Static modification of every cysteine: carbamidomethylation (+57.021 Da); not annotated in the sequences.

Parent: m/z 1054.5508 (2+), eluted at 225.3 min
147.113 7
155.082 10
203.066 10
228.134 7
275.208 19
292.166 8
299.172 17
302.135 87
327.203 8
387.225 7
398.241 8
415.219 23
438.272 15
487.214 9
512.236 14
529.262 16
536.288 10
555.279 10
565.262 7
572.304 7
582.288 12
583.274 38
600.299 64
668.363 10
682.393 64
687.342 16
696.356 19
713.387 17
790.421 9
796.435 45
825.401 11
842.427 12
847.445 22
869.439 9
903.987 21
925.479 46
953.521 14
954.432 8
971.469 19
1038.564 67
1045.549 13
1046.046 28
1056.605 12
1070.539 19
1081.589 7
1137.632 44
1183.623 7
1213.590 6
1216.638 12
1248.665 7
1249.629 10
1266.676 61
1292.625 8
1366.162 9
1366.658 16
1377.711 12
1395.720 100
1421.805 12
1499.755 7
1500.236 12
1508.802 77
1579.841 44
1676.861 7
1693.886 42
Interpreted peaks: y1 147.113, b2 203.066, internal LN 228.134, y2 275.208, internal YK 292.166, internal LNA 299.172, b3 302.135, internal VLN 327.203, a4 387.225, internal VLNA 398.241, b4 415.219, y3 438.272, b5-17 512.236, b5 529.262, internal PFYK 536.288, a6 572.304, b6-18 582.288, b6-17 583.274, b6 600.299, y5 682.393, b7-17 696.356, b7 713.387, y13^2 790.421, y6 796.435, b8-17 825.401, b8 842.427, y14^2 847.445, y15^2 903.987, y7 925.479, y16^2 953.521, b9 971.469, y8 1038.564, precursor-18^2 1045.549, precursor-17^2 1046.046, b10 1070.539, y9 1137.632, b11 1183.623, y10-18 1248.665, y10 1266.676, y11-18 1377.711, y11 1395.720, y12 1508.802, y13 1579.841, y14-17 1676.861, y14 1693.886
Peptide: SDVLNALEEVIENPFYKK
Posterior probability: 99%
Lower-ranked matches: nothing close
PTMs: none
Calculated monoisotopic mass: 2107.0837 Da
Mass error: +1.6 ppm
Matched intensity: 86%
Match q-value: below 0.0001

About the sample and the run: Species sampled: Mus musculus. Sample conditions: material: primary hepatocytes; genotype: liver-specific Cluh knockout. Digestion protease: trypsin. Spectra were recorded on Q Exactive using HCD fragmentation.